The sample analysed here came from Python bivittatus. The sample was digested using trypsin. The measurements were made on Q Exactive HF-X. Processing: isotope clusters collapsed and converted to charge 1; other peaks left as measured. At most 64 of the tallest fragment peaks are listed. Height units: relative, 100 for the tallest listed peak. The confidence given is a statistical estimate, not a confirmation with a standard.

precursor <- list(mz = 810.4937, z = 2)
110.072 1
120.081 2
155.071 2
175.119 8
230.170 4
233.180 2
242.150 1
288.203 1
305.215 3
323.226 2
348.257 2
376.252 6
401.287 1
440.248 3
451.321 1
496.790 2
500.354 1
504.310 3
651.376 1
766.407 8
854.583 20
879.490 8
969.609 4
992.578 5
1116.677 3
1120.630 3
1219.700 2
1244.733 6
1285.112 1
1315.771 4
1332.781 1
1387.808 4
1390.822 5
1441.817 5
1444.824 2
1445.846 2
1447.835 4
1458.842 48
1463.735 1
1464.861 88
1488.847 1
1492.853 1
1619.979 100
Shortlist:
1. (+304.21)-AQFDLLQVLLR [0.99]
Modified residues: a TMTpro tag on the N-terminus; Elemental formula: C69[13C]7H127N17[15N]2O19; Monoisotopic mass: 1618.9731 Da; Mass error: -0.2 ppm; Intensity explained: 50%; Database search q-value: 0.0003; Source protein: DNA polymerase (POLD1, A0A9F5IA84); Residues: 469-479; Taxon: Python bivittatus; Measured neutral mass: 1618.973 Da; Order taken from the database: none
Fragment ions:
ion	m/z
imm. F	120.08
y(1)	175.12
y(2)	288.20
tag ion	305.22
a(1)	348.26
b(1)	376.25
y(3)	401.29
y(4)	500.35
b(2)	504.31
b(3)	651.38
b(4)	766.41
y(7)	854.58
b(5)	879.49
y(8)	969.61
b(6)	992.58
y(9)	1116.68
b(7)	1120.63
b(8)	1219.70
y(10)	1244.73
b(9)	1332.78
precursor	1619.98